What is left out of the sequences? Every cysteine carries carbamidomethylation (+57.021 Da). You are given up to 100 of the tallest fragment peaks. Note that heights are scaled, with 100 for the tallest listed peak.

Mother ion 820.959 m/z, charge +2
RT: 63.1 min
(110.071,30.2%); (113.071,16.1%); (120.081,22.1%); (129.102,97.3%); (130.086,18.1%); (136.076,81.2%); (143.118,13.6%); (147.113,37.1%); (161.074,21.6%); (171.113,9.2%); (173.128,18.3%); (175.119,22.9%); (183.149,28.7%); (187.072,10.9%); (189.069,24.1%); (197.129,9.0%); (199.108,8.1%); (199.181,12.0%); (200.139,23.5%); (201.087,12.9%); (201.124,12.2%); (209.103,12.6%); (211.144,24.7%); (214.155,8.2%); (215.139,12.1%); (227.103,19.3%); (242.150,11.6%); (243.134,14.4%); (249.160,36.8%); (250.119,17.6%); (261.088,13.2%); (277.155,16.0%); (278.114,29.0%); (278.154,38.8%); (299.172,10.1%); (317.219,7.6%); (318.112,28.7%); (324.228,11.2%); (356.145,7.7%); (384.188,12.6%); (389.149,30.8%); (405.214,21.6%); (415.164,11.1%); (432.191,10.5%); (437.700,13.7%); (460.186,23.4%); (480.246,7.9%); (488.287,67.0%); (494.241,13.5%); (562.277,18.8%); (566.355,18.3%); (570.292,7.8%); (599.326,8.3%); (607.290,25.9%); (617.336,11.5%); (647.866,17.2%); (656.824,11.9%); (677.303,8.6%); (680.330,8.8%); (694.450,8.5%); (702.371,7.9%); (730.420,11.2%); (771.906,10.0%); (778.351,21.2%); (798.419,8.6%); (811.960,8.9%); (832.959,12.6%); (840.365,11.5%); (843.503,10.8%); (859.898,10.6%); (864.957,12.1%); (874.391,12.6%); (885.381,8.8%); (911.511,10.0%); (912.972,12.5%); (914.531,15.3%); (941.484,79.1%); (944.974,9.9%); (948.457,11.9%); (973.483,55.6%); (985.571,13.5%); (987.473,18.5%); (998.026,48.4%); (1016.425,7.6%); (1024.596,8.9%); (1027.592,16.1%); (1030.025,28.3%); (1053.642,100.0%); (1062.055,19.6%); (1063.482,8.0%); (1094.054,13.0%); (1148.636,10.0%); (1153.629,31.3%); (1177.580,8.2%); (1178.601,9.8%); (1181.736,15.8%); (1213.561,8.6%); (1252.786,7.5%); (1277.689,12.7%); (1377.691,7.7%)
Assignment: GMEAAKPILLEPIMK (99%)
PTMs: none | Formula: C74H129N17O20S2 | Bonds covered: 11 of 14 | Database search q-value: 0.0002 | Neutral mass: 1639.903 Da | Stretches of unproven order: G1-M2, P7-I8, P12-I13
Annotation:
* 129.102 = y1-H2O
* 130.086 = y1-NH3
* 147.113 = y1
* 161.074 = a2
* 189.069 = b2
* 278.154 = y2
* 318.112 = b3
* 324.228 = int PIL
* 389.149 = b4
* 432.191 = a5
* 460.186 = b5
* 488.287 = y4
* 566.355 = int PILLE
* 599.326 = y5-H2O
* 617.336 = y5
* 730.420 = y6
* 798.419 = b8
* 811.960 = prec-H2O++
* 843.503 = y7
* 911.511 = b9
* 1024.596 = b10
* 1053.642 = y9
* 1153.629 = b11
* 1181.736 = y10
* 1252.786 = y11

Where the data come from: Digestion enzyme: trypsin. Acquisition: HCD on Orbitrap Exploris 480.